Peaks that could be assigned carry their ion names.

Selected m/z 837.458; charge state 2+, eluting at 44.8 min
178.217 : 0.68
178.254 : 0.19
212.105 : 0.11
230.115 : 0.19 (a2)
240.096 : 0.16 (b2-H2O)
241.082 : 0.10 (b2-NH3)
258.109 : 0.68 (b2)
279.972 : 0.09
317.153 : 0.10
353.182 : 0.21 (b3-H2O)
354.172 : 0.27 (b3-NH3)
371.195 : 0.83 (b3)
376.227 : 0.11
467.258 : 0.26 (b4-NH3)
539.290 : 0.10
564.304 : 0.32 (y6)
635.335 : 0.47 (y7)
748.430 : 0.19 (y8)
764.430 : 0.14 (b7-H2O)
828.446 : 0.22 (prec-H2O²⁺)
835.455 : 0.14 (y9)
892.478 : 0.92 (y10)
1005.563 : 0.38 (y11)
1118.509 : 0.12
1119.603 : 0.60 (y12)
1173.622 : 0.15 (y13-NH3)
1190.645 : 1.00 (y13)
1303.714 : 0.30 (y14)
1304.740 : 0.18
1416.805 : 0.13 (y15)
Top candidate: QELIANLGSIATSGTAK (prob. 99%)
Chemical formula: C71H124N20O26
Monoisotopic mass: 1672.8996 Da
Intensity explained: 82%
Protein match: Uncharacterized protein (I4F81_006312, A0ACC3C1M2)
Residues: 163-179

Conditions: The biological material was derived from Pyropia haitanensis. The digestion used trypsin. For these measurements the instrument was Orbitrap Fusion Lumos and fragmentation was done by HCD.